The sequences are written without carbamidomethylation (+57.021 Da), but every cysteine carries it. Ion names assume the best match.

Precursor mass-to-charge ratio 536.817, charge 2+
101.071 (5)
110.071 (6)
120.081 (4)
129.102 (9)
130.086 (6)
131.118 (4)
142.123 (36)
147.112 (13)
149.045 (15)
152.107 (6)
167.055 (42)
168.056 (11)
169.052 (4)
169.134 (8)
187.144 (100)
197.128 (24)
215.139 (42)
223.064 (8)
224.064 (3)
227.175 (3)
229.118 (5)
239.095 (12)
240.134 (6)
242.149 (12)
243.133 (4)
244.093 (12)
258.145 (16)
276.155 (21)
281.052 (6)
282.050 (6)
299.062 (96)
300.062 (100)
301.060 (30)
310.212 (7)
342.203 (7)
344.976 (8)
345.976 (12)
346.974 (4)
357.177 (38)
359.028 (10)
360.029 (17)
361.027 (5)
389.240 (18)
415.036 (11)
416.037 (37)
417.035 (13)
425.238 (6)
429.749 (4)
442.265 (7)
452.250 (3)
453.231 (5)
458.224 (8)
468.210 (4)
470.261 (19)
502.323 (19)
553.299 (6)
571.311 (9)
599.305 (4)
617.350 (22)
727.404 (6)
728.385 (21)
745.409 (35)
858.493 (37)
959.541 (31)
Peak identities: 147.112 -> y1 | 276.155 -> y2 | 389.240 -> y3 | 502.323 -> y4 | 617.350 -> y5 | 745.409 -> y6 | 858.493 -> y7 | 429.749 -> y7^2 | 959.541 -> y8 | 215.139 -> b2 | 571.311 -> b5 | 129.102 -> y1-H2O | 130.086 -> y1-NH3 | 258.145 -> y2-H2O | 727.404 -> y6-H2O | 728.385 -> y6-NH3 | 197.128 -> b2-H2O | 310.212 -> b3-H2O | 553.299 -> b5-H2O | 187.144 -> a2 | 342.203 -> internal DLI | 357.177 -> internal IQD | 458.224 -> internal TIQD | 470.261 -> internal IQDL | 101.071 -> imm Q
Possible peptides:
- ITIQDLIEK - firm
Mods: none
Chemical formula: C48H85N11O16
Theoretical neutral mass: 1071.6176 Da
Intensity explained: 47%
Protein match: Flagellar associated protein (CHLRE_03g171900v5, A0A2K3DX53)
Organism: Chlamydomonas reinhardtii
Measured neutral mass: 1071.619 Da

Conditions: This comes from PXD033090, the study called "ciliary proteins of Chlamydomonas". The sample analysed here came from Chlamydomonas reinhardtii. The sample: strain: 21gr (CC-1690, mt+); genotype: wild type; material: cilia. Proteins were subjected to digestion with trypsin. Peptides were fragmented with HCD and the spectra were recorded on Q Exactive HF.